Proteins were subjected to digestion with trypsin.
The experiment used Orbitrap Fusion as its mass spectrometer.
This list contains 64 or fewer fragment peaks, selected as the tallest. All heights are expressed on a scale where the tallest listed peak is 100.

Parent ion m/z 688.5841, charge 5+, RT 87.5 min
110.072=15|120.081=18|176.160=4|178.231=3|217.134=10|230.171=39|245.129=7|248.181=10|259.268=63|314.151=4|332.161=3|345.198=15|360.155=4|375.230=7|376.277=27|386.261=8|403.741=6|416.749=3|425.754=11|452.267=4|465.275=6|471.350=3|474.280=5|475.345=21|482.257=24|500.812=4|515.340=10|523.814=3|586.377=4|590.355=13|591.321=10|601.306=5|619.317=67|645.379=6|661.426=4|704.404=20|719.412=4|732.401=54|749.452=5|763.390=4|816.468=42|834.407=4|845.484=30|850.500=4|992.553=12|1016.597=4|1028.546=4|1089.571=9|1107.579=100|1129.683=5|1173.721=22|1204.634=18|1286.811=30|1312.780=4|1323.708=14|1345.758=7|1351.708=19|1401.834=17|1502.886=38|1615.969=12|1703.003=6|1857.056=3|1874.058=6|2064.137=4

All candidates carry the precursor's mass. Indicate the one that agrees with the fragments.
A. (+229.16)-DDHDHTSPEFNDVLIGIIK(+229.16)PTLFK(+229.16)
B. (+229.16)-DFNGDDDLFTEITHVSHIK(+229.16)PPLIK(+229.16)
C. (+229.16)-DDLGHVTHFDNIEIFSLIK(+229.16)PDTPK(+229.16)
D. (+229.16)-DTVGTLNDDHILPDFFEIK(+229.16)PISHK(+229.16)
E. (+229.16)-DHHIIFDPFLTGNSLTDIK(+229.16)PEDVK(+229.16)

E. Looking at matched b and y ions, we get 3 for A, 2 for B, 2 for C, 3 for D and 20 for E.

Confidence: 99%
Assignments: 376.277 -> y1, 475.345 -> y2, 719.412 -> y4, 816.468 -> y5, 1173.721 -> y6, 1286.811 -> y7, 1401.834 -> y8, 1502.886 -> y9, 1615.969 -> y10, 1703.003 -> y11, 1874.058 -> y13, 345.198 -> b1, 482.257 -> b2, 619.317 -> b3, 732.401 -> b4, 845.484 -> b5, 992.553 -> b6, 1107.579 -> b7, 1204.634 -> b8, 1351.708 -> b9, 1857.056 -> y13-NH3, 601.306 -> b3-H2O, 1089.571 -> b7-H2O, 591.321 -> a3, 704.404 -> a4, 1323.708 -> a9, 217.134 -> int(PF-CO), 245.129 -> int(PF), 360.155 -> int(FDP), 471.350 -> int(IK(+229.16)), 586.377 -> int(DIK(+229.16)), 110.072 -> imm. H, 120.081 -> imm. F, 230.171 -> cleaved tag